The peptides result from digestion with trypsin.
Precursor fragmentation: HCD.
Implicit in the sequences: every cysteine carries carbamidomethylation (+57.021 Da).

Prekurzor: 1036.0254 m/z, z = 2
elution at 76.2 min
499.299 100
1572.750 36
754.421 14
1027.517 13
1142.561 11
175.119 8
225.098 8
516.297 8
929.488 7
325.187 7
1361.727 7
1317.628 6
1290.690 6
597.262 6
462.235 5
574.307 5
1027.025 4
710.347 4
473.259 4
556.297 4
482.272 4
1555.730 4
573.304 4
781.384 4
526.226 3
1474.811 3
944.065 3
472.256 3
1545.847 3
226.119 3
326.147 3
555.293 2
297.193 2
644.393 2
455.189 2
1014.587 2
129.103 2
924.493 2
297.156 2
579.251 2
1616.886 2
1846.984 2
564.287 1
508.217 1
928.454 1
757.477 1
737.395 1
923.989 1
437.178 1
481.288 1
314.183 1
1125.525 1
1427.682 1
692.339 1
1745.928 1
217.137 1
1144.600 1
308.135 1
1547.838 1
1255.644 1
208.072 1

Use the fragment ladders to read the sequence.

The neutral mass of the precursor (m/z 1036.0254, 2+) is 2070.036 Da.

Reading the y ions from the C-terminus, with water plus a proton (19.018) as the start:
y1 175.119: +156.101 = R
y? 516.297: +341.178 = unidentified residues
y? 644.393: +128.096 = K
y? 757.477: +113.084 = L/I
y? 1014.587: +257.110 = a gap (could be A + W, or E + Q, in either order)
y? 1290.690: +276.103 = a gap (could be E + F, in either order)
y? 1361.727: +71.037 = A
y? 1474.811: +113.084 = L/I
y? 1545.847: +71.036 = A
y? 1616.886: +71.039 = A
y? 1745.928: +129.042 = E
y? 1846.984: +101.056 = T
Last y ion to whole peptide (MH+): 224.06 = unidentified residues

Reading from the N-terminal end, the b series starts at a proton (1.007):
b2 225.098: +224.091 = a gap (could be H + S, in either order)
b3 326.147: +101.049 = T
b4 455.189: +129.042 = E
b5 526.226: +71.037 = A
b6 597.262: +71.036 = A
b7 710.347: +113.085 = L/I
b8 781.384: +71.037 = A
b9 928.454: +147.070 = F
b? 1427.682: +499.228 = unidentified residues

Between the cleavages of b 928.454 and y 1014.587, by the precursor mass: 129.01 = E

Sequence with mass gaps: {224.091}TEAALAFE{257.110}LK{341.178}R. I and L are not distinguished.

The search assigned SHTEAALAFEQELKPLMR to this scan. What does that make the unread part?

224.091 = SH (calculated 224.091)
257.110 = QE (calculated 257.101)
341.178 = PLM (calculated 341.177)
Calculated mass 2070.057 Da; observed 2070.036 Da.

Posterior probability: 90%
Ion assignments:
175.119  y1
516.297  y4
644.393  y5
757.477  y6
1014.587  y8
1290.690  y10
1361.727  y11
1474.811  y12
1545.847  y13
1616.886  y14
1745.928  y15
1846.984  y16
923.989  y16²⁺
225.098  b2
326.147  b3
455.189  b4
526.226  b5
597.262  b6
710.347  b7
781.384  b8
928.454  b9
1427.682  b13
308.135  b3-H2O
437.178  b4-H2O
508.217  b5-H2O
579.251  b6-H2O
692.339  b7-H2O
1027.025  parent-H2O²⁺
1027.517  parent-NH3²⁺
924.493  y16²⁺ 13C